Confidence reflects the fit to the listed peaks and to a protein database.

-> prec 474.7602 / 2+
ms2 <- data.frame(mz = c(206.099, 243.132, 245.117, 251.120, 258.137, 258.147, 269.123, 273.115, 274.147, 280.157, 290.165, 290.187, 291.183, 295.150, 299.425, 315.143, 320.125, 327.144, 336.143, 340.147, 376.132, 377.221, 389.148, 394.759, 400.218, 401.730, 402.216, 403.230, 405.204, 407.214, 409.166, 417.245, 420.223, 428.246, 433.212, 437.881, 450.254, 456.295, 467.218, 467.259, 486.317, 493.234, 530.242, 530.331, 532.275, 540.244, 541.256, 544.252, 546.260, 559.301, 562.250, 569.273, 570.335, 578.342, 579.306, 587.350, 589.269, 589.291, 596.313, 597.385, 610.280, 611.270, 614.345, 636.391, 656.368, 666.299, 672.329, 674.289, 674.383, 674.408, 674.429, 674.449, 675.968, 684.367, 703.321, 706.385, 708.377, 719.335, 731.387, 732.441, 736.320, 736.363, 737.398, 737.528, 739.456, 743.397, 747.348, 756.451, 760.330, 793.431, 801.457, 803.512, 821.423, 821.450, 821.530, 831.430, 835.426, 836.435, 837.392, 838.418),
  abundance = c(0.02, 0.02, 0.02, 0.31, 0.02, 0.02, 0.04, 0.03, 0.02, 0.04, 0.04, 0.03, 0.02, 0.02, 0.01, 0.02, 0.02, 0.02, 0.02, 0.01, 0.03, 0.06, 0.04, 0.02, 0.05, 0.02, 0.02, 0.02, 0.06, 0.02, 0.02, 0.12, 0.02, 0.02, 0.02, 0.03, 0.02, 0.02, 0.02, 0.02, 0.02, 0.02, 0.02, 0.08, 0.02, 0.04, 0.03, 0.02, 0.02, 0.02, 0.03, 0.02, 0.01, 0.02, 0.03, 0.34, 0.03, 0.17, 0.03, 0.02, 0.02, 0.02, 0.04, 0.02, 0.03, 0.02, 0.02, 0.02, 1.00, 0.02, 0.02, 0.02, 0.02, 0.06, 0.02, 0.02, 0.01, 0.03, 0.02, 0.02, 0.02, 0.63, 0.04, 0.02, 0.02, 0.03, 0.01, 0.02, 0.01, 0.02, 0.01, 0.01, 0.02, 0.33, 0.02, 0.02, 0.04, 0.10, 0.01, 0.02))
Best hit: IVFGEIDR
Probability correct: 98%
Modifications: none; Formula: C43H69N11O13; Calculated monoisotopic mass: 947.5076 Da; Intensity explained: 21%; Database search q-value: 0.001; Source protein: NADH-quinone oxidoreductase subunit D (nuoD, Q9A6X4); Location: 391-398; Taxon: Caulobacter vibrioides; Measured neutral mass: 947.506 Da
Peak annotations:
273.115 → y2-NH3
295.150 → y5 2+
403.230 → y3
417.245 → b4
532.275 → y4
589.291 → y5
719.335 → y6-NH3
736.363 → y6
835.426 → y7

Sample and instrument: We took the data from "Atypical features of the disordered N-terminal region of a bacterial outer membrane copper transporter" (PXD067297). The sample was sourced from Caulobacter vibrioides NA1000. Caulobacter vibrioides strains with mutated or truncated PcoB (outer membrane copper transporter) and PcoA were compared by proteomics of periplasmic/outer membrane fractions. The study asks how the PcoB N-terminal domain affects PcoA and PcoB abundance and stability. Sample conditions: strain: NA1000; medium: PYE. Digestion was done with trypsin. Mass spectrometer used: timsTOF Pro.